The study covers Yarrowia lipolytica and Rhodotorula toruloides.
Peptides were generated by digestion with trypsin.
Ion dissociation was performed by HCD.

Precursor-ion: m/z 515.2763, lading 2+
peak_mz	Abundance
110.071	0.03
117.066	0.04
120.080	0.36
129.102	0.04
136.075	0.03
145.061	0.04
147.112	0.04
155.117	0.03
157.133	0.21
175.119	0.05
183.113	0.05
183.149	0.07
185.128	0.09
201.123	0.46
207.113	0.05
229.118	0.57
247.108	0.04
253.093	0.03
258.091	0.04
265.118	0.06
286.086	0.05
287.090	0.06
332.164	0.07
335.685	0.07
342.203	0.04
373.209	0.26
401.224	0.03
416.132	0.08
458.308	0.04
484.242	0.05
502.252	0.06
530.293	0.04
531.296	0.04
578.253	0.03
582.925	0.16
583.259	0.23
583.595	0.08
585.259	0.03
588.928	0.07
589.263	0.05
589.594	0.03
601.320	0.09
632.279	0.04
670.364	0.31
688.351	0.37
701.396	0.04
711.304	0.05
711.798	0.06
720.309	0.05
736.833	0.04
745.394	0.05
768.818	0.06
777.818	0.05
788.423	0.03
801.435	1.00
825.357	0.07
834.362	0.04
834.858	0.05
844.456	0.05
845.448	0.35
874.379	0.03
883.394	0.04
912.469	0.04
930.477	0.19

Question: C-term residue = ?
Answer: Lysine, i.e. K.

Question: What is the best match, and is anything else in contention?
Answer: VELSVEPEK
Estimated confidence: secure

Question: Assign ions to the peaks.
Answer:
m/z 129.102: y1-18
m/z 147.112: y1
m/z 201.123: a2
m/z 229.118: b2
m/z 342.203: b3
m/z 373.209: y3
m/z 401.224: y7^2
m/z 484.242: y4-18
m/z 502.252: y4
m/z 601.320: y5
m/z 688.351: y6
m/z 801.435: y7
m/z 912.469: y8-18
m/z 930.477: y8